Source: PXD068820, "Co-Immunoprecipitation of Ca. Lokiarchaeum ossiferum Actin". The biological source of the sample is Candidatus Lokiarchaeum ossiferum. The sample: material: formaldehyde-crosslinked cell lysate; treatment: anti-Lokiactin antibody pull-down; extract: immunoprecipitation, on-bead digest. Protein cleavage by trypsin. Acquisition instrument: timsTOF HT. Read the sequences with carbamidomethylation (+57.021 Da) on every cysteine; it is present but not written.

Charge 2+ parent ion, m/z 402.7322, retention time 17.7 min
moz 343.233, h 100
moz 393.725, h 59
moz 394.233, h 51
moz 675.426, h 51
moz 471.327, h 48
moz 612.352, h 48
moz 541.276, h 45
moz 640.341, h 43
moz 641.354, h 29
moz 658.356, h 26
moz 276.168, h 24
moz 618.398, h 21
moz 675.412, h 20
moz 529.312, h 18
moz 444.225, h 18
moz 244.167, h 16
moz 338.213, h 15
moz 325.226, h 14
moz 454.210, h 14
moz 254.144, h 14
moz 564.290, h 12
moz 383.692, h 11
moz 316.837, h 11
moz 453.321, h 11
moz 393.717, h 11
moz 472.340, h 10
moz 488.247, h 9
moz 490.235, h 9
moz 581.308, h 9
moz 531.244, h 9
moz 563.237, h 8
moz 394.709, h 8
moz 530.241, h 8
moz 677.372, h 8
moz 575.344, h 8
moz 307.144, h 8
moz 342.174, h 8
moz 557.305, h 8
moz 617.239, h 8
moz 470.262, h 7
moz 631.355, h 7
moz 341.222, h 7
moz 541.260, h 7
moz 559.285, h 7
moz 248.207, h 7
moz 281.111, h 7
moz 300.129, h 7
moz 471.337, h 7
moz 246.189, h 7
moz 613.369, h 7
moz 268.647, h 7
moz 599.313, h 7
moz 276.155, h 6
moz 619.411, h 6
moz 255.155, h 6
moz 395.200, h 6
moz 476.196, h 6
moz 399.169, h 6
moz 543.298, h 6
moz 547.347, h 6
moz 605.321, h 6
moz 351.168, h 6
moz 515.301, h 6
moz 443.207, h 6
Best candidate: EGFKPVK - 99%
Modifications: none
Elemental formula: C38H61N9O10
Theoretical neutral mass: 803.4541 Da
Precursor error: -5.3 ppm
Backbone bonds with an ion: 6 of 6
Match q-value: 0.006
From protein: Branched-chain-amino-acid transaminase (NEF87_001447, A0ABY6HQJ4)
Assigned peaks:
moz 343.233, h 100, ann y3
moz 393.725, h 59, ann precursor-18^2+
moz 394.233, h 51, ann ?
moz 675.426, h 51, ann ?
moz 471.327, h 48, ann y4
moz 612.352, h 48, ann ?
moz 541.276, h 45, ann b5-18
moz 640.341, h 43, ann b6-18
moz 641.354, h 29, ann ?
moz 658.356, h 26, ann b6
moz 276.168, h 24, ann ?
moz 618.398, h 21, ann y5
moz 675.412, h 20, ann y6
moz 529.312, h 18, ann ?
moz 444.225, h 18, ann b4-18
moz 244.167, h 16, ann ?
moz 338.213, h 15, ann y6^2+
moz 325.226, h 14, ann ?
moz 454.210, h 14, ann ?
moz 254.144, h 14, ann ?
moz 564.290, h 12, ann ?
moz 383.692, h 11, ann ?
moz 316.837, h 11, ann ?
moz 453.321, h 11, ann y4-18
moz 393.717, h 11, ann ?
moz 472.340, h 10, ann ?
moz 488.247, h 9, ann ?
moz 490.235, h 9, ann ?
moz 581.308, h 9, ann ?
moz 531.244, h 9, ann ?
moz 563.237, h 8, ann ?
moz 394.709, h 8, ann ?
moz 530.241, h 8, ann ?
moz 677.372, h 8, ann ?
moz 575.344, h 8, ann ?
moz 307.144, h 8, ann ?
moz 342.174, h 8, ann ?
moz 557.305, h 8, ann ?
moz 617.239, h 8, ann ?
moz 470.262, h 7, ann ?
moz 631.355, h 7, ann ?
moz 341.222, h 7, ann ?
moz 541.260, h 7, ann ?
moz 559.285, h 7, ann b5
moz 248.207, h 7, ann ?
moz 281.111, h 7, ann ?
moz 300.129, h 7, ann ?
moz 471.337, h 7, ann ?
moz 246.189, h 7, ann ?
moz 613.369, h 7, ann ?
moz 268.647, h 7, ann ?
moz 599.313, h 7, ann ?
moz 276.155, h 6, ann ?
moz 619.411, h 6, ann ?
moz 255.155, h 6, ann ?
moz 395.200, h 6, ann ?
moz 476.196, h 6, ann ?
moz 399.169, h 6, ann ?
moz 543.298, h 6, ann ?
moz 547.347, h 6, ann ?
moz 605.321, h 6, ann ?
moz 351.168, h 6, ann ?
moz 515.301, h 6, ann ?
moz 443.207, h 6, ann ?